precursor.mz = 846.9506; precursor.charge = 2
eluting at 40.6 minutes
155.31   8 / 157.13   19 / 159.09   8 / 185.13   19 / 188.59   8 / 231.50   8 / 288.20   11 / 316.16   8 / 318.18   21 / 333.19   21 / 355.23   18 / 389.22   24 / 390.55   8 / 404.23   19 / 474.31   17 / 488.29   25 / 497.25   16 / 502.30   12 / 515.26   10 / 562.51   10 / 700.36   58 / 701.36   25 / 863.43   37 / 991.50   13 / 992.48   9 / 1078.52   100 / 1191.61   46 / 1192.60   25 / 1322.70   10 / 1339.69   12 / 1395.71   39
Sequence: AIIGFISQYPDAELR
Confidence: very strong
Modified residues: none
Theoretical neutral mass: 1691.8883 Da
Share of listed intensity explained: 66%
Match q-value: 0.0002
Observed mass: 1691.887 Da
Order taken from the database: A1-I2, P10-D11, A12-E13, L14-R15
Annotated peaks: y9 at 1078.52 | y6 at 700.36 | y10 at 1191.61 | y12 at 1395.71 | y7 at 863.43 | y4 at 488.29 | internal IGF at 318.18 | a2 at 157.13 | b2 at 185.13 | b4 at 355.23 | a5 at 474.31 | y8 at 991.50 | b5 at 502.30 | y2 at 288.20

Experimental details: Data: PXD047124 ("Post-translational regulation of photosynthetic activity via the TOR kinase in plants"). Species of origin: Nicotiana benthamiana. Recorded for this sample: material: leaf; treatment: biotin labelling; extract: streptavidin enrichment of biotinylated proteins. Protease for the digest: trypsin. Recorded with HCD fragmentation (instrument: Q Exactive).